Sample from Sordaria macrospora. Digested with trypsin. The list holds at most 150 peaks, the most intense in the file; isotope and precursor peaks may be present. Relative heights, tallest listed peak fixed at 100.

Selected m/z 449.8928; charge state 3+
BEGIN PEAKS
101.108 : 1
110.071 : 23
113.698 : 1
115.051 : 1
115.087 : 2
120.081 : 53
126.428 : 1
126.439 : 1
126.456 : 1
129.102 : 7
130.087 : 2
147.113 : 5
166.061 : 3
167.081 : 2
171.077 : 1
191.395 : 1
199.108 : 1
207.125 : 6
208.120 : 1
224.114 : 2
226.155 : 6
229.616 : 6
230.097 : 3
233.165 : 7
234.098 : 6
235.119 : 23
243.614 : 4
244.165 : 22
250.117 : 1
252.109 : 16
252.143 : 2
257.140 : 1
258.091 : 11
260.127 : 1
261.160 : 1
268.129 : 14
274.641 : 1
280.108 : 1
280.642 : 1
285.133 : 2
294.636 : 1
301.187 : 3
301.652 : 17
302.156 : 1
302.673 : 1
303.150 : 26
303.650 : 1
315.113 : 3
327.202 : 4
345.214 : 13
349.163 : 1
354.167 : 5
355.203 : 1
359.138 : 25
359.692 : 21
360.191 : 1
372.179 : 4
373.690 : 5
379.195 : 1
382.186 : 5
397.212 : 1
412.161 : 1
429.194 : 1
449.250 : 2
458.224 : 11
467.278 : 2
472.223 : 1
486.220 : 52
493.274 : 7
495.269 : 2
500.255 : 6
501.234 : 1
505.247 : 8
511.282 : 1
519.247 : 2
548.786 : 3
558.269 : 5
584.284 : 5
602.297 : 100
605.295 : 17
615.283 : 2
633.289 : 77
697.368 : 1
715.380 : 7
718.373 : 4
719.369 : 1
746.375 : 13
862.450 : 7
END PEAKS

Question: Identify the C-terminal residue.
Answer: Lysine, i.e. K.

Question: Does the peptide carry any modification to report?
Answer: Yes, report carbamidomethylation on C9.

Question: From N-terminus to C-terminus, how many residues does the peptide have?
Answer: 12 residues in total.

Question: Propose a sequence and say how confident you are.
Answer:
- GGHPHFIPC[Carbamidomethyl]TPK: 0.99

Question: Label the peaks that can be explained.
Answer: imm(K) (101.108), imm(H) (110.071), b2 (115.051), imm(F) (120.081), y1-H2O (129.102), y1-NH3 (130.087), y1 (147.113), TP internal (199.108), HP-CO internal (207.125), a3 (224.114), y2-H2O (226.155), PC[Carbamidomethyl]-CO internal (230.097), FI-CO internal (233.165), b3-H2O (234.098), HP internal (235.119), b5++ (243.614), y2 (244.165), b3 (252.109), HF-CO internal (257.140), PC[Carbamidomethyl] internal (258.091), FI internal (261.160), HF internal (285.133), y5++ (301.652), y5++ isotope (302.156), y3-H2O (327.202), y3 (345.214), b4 (349.163), PC[Carbamidomethyl]T internal (359.138), HPH internal (372.179), b7++ (373.690), PHF internal (382.186), a5 (458.224), IPC[Carbamidomethyl]T internal (472.223), b5 (486.220), PHFI internal (495.269), y8++ (500.255), y4 (505.247), HPHF internal (519.247), y9++ (548.786), y5-H2O (584.284), y5 (602.297), a6 (605.295), b6-H2O (615.283), b6 (633.289), y6-H2O (697.368), y6 (715.380), b7 (746.375), y7 (862.450)

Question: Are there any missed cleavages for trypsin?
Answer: There are none.

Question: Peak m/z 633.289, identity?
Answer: The peak at m/z 633.289 comes from b6, that is, the first 6 residues (GGHPHF), charge 1+.

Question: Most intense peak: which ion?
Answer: m/z 602.297 is identified as y5, representing the last 5 residues (PCTPK), charge 1+.

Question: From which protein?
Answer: C-1-tetrahydrofolate synthase, cytoplasmic (SMACR_06300, A0A8S9A023), residues 344 to 355.